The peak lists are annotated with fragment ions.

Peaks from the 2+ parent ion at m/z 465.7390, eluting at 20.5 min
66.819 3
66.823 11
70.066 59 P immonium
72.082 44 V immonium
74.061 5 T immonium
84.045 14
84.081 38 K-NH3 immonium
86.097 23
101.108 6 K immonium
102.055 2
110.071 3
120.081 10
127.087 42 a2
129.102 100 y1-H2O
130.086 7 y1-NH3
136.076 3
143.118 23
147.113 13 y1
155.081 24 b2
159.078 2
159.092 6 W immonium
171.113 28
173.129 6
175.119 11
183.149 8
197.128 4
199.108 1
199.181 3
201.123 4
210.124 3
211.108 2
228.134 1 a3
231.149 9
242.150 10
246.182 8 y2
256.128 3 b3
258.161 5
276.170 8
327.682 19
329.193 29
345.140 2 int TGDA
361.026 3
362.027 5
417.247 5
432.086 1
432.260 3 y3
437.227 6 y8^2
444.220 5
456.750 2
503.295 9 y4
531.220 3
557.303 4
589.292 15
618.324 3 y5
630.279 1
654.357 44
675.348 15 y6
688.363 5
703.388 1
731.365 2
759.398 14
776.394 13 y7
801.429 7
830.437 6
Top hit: GPTGDAWVK
Est. probability: 0.99
Formula: C42H63N11O13 | Error: +3.0 ppm | Backbone bonds with an ion: 8 of 8 | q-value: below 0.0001 | Protein match: Chaperone protein DnaK (dnaK, P20442) | Protein positions: 96-104 | Stretches of unproven order: none
Probably co-isolated: KFPIDGPR (2+), giving y1 175.119, b2 276.170, y3 329.193, y4 444.220, y5 557.303, y6 654.357, y7 801.429

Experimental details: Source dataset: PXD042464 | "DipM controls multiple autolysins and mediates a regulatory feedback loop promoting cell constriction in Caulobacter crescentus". Sample source (organism): Caulobacter vibrioides. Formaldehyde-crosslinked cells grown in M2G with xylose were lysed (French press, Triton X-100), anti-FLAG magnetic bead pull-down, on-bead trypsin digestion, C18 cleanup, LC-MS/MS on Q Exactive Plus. Conditions of this sample: strain: NA1000 derivative; material: cells; extract: anti-FLAG co-immunoprecipitation after formaldehyde crosslinking. The proteins had been digested by trypsin. MS2 spectra: HCD, acquired on Q Exactive Plus.